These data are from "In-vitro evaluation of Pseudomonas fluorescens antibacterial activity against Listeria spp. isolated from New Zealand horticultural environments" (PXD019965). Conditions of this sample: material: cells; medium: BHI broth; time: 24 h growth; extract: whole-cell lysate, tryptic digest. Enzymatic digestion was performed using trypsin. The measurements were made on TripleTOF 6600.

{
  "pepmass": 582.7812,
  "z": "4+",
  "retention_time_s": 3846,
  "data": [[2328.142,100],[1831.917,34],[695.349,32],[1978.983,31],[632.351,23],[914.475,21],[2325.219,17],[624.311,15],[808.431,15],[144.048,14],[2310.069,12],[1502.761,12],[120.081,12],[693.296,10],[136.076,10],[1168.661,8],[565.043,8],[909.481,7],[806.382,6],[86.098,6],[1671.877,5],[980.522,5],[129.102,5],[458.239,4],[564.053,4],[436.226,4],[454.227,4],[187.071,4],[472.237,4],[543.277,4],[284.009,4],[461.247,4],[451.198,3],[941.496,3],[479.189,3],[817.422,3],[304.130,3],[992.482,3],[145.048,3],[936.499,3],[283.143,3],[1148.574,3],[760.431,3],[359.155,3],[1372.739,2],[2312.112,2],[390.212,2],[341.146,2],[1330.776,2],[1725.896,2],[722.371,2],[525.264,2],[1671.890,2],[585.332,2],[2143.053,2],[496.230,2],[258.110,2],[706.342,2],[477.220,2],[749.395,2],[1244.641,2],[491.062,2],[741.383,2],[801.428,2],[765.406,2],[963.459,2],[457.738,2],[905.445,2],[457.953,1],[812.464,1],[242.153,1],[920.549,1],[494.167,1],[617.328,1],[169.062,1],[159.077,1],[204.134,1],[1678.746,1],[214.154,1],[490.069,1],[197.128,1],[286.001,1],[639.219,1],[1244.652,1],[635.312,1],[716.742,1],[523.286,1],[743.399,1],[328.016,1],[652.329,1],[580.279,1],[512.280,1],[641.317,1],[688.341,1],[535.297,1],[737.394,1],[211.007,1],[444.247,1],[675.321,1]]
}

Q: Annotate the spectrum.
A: L/I immonium at 86.098, F immonium at 120.081, Y immonium at 136.076, a2 at 159.077, b2-18 at 169.062, b2 at 187.071, y3 at 436.226, int IKDS at 444.247, y8^2 at 457.738, int PVFN at 458.239, int DIKD at 472.237, b4-18 at 479.189, int FC(cam)AD at 494.167, y4 at 535.297, y5 at 632.351, b5-18 at 639.219, y13^2 at 743.399, y7 at 817.422, y8 at 914.475, y11 at 1244.641, y12 at 1372.739, y15 at 1671.877, b15-18 at 1678.746, y16 at 1831.917, y17 at 1978.983

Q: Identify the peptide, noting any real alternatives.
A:
- EGYFC(cam)ADIKDSKPGQPVFNR (prob. 0.99)
Another precursor seems to contribute: QLPDKAVSVLDTAC(cam)AR, charge 3, m/z 581.97; its peaks: b4 at 454.227, y4 at 477.220, y6 at 693.296, y7 at 806.382, y8 at 905.445, y9 at 992.482, y14 at 1502.761